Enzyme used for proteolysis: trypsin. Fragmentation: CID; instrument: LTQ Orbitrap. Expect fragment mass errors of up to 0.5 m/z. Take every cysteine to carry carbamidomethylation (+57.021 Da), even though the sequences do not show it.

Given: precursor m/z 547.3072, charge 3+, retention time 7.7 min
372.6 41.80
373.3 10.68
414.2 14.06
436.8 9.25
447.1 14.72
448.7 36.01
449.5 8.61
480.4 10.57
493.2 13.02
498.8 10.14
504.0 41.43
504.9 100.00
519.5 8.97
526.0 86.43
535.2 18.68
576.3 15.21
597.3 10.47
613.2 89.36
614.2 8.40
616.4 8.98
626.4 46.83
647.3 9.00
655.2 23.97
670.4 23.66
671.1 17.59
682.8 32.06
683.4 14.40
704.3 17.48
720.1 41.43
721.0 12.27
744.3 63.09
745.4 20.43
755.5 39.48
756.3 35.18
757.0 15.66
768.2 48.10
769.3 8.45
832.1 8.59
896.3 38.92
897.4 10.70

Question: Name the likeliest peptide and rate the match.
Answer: {"M[Oxidation]KLHELKPAEGSRK": 0.99}

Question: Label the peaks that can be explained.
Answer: 372.6 y(7)++, 436.8 y(8)++, 447.1 y(4), 448.7 b(7)++, 493.2 y(9)++, 576.3 y(5), 597.3 b(10)++, 626.4 y(11)++, 647.3 y(6), 655.2 b(5), 682.8 y(12)++, 744.3 y(7), 745.4 y(7) 13C, 768.2 b(6), 769.3 b(6) 13C, 896.3 b(7), 897.4 b(7) 13C

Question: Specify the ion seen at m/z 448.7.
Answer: m/z 448.7: b(7)++, the first 7 residues (MKLHELK), charge 2+.

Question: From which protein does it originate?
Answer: Large ribosomal subunit protein uL15 (rplO, A0A2T5IP64), residues 1 to 14.

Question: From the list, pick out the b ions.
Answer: b5, b6, b7 and b10.

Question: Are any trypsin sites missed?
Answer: 2 left uncut: after K2 and R13.